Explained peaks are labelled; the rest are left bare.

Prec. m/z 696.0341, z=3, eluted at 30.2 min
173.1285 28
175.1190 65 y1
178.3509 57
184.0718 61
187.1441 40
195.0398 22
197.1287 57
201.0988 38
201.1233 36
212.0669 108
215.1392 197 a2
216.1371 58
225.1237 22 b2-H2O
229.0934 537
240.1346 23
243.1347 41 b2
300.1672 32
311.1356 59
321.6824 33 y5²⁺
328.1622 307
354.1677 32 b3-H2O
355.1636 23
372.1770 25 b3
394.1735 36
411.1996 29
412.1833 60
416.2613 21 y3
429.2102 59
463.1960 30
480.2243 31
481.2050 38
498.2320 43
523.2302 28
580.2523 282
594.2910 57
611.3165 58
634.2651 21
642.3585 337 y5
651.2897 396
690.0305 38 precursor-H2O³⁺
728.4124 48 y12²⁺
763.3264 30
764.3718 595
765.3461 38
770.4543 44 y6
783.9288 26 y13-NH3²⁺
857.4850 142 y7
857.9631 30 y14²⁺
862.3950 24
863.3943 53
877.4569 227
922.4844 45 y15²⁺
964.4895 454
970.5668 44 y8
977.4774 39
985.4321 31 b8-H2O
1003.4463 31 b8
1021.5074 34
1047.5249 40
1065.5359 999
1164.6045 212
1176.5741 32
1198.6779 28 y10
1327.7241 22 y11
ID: EIEMQKEDLLSKPEQIR, very high, 99%
Modified residues: none | Calculated monoisotopic mass: 2085.0776 Da | Intensity explained: 19% | Bonds covered: 12 of 16 | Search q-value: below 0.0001 | Stretches of unproven order: E1-I2, M4-Q5, P13-E14, Q15-I16
Likely interfering peptide: NNVTSIIAGC(+57.02)TSR (2+, m/z 696.85): b2 229.0934, b3 328.1622, b4 429.2102, y4 523.2302, y5 580.2523, y6 651.2897, y7 764.3718, y8 877.4569, y9 964.4895, y10 1065.5359, y11 1164.6045

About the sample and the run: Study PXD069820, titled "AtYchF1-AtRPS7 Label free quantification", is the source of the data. Taxon: Arabidopsis thaliana. Sample details: material: whole seedlings; time: 11 days old. enzyme=trypsin. Acquired on Orbitrap Fusion Lumos with HCD.